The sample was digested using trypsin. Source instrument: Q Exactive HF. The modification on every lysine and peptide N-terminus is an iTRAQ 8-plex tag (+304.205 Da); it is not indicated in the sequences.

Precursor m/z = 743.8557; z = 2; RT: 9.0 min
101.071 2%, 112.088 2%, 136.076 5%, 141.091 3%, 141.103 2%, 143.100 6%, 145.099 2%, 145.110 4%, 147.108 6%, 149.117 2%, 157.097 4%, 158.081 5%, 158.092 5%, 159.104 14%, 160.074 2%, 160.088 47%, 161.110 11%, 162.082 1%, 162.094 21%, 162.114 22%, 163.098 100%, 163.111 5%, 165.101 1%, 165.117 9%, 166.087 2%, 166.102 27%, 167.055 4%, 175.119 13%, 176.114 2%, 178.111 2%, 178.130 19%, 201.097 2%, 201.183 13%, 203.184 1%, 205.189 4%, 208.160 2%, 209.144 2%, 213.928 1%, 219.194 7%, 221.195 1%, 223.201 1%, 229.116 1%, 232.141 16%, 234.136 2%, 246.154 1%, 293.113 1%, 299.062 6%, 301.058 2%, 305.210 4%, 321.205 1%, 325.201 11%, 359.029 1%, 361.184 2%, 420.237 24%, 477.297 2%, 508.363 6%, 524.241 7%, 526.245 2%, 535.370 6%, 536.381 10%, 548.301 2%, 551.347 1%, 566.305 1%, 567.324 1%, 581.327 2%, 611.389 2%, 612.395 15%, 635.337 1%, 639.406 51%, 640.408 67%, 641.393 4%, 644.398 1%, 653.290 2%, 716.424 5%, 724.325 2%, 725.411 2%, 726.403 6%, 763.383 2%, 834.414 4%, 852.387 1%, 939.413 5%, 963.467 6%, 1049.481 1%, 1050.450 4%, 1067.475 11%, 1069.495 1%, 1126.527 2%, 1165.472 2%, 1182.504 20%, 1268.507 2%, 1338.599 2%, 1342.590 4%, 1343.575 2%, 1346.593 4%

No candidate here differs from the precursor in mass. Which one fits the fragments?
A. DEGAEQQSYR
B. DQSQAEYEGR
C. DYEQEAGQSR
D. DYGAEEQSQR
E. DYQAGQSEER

B, sequence DQSQAEYEGR. Matched fragment ions of the b and y series: 3 for A, 16 for B, 3 for C, 3 for D and 3 for E.

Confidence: secure, 99%
Identified fragments: 101.071 immonium Q, 112.088 immonium R-NH3, 136.076 immonium Y, 158.092 y1-NH3, 175.119 y1, 232.141 y2, 305.210 whole tag, 361.184 y3, 420.237 b1, 524.241 y4, 548.301 b2, 635.337 b3, 653.290 y5, 724.325 y6, 763.383 b4, 834.414 b5, 852.387 y7, 939.413 y8, 963.467 b6, 1049.481 y9-H2O, 1050.450 y9-NH3, 1067.475 y9, 1126.527 b7